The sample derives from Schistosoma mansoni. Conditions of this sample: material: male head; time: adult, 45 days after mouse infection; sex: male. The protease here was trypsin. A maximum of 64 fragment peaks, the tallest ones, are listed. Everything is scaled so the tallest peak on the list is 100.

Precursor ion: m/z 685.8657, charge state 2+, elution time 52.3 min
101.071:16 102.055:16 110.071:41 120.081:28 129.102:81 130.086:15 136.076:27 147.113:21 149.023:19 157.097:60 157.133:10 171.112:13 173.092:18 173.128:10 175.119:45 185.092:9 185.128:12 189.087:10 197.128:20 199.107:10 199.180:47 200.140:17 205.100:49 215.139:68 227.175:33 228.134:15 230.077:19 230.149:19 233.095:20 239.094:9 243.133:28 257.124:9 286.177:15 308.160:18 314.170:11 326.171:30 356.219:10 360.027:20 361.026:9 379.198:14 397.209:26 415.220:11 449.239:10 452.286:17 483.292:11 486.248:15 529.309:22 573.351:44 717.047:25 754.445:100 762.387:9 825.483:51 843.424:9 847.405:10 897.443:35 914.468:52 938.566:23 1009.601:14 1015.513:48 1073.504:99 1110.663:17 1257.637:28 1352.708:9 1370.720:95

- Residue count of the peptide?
  11 residues.

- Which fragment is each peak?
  [(175.119, "y1 +R"), (573.351, "y4 +IRE"), (914.468, "y7 +PED"), (1015.513, "y8 +T"), (1257.637, "y10 +LE"), (227.175, "b2 +IL"), (356.219, "b3 +E"), (897.443, "y7-NH3"), (199.180, "a2"), (1370.720, "parent"), (102.055, "immonium E")]

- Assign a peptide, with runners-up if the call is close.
  ILETPEDIRER
Posterior probability: 0.99

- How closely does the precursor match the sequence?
  The computed m/z is 685.8673; the error is therefore -2.4 ppm.